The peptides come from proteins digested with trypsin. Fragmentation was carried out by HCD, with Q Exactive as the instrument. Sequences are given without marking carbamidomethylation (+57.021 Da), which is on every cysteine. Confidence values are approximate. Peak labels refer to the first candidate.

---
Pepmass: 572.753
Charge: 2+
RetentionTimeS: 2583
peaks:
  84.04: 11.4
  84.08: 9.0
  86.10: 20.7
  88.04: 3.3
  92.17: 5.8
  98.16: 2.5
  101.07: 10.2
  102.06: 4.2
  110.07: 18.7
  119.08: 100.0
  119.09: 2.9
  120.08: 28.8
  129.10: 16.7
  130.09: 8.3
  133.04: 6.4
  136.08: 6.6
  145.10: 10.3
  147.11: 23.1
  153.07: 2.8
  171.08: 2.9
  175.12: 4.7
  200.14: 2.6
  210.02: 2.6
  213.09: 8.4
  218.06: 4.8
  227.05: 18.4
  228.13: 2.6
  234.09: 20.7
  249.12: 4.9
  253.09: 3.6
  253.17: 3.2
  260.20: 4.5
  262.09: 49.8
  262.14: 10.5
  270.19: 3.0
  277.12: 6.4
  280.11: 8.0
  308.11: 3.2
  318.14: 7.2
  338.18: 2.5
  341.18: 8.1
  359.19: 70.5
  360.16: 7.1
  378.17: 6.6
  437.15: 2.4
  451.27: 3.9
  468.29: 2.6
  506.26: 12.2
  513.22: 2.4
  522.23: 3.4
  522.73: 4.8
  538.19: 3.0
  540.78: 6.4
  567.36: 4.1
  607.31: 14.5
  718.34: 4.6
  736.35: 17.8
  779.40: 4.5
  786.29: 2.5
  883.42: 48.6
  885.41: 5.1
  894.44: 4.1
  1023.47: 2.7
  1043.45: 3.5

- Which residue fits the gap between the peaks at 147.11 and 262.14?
  Gap 115.03: aspartate (D), residue mass 115.03.

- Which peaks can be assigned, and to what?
  y1 147.11, y2 262.14, y3 359.19, y4 506.26, y5 607.31, y6 736.35, y7 883.42, y8 1043.45, y8^2 522.23, b2 262.09, b4 538.19, y1-H2O 129.10, y1-NH3 130.09, y3-H2O 341.18, y6-H2O 718.34, y8-H2O^2 513.22, a2 234.09, int PD 213.09, int TF 249.12, int FE 277.12, int CF-CO 280.11, int CF 308.11, int FPD 360.16, int FET 378.17, int CFE 437.15, Imm-E-H2O 84.04, Imm-K-NH3 84.08, Imm-D 88.04, Imm-E 102.06, Imm-F 120.08, Imm-C(cam) 133.04

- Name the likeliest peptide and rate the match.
  TCFETFPDK, probability 0.99
Another precursor seems to contribute: IRPTVQEDGGDVIYR (3+, m/z 573.31): y1 175.12, b2 270.19, y2 338.18, y3 451.27, b4 468.29, b5 567.36, y7 779.40, y8 894.44, y9 1023.47